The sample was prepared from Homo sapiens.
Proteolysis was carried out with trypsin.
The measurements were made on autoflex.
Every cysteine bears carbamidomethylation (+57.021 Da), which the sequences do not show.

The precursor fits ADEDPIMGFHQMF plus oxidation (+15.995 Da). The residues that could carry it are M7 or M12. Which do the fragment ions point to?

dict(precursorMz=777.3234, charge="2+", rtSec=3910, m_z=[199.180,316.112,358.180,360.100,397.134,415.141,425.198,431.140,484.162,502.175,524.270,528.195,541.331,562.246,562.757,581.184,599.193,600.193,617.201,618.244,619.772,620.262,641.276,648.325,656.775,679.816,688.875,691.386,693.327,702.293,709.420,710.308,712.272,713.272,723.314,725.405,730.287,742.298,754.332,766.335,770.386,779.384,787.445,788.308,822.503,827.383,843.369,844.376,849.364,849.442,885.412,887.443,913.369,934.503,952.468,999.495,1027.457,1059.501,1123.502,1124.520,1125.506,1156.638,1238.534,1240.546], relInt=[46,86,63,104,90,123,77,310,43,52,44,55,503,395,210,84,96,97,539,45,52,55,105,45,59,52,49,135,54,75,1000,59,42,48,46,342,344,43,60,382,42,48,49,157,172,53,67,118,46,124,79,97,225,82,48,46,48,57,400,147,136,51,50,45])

Ion(s) y6 at 766.335 and b7 at 788.308: match for M7, no match for M12. Site = M7; peptide = ADEDPIM(+15.99)GFHQMF.

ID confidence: 0.99
Ions assigned: b3 316.11 | PIM(+15.99) internal 358.18 | b4 431.14 | b5 528.20 | y4 562.25 | y10^2+ 619.77 | b11-H2O^2+ 620.26 | b6 641.28 | y6 766.34 | b7 788.31 | y7 913.37 | y9-CH4SO 1059.50 | y9 1123.50 | y10 1238.53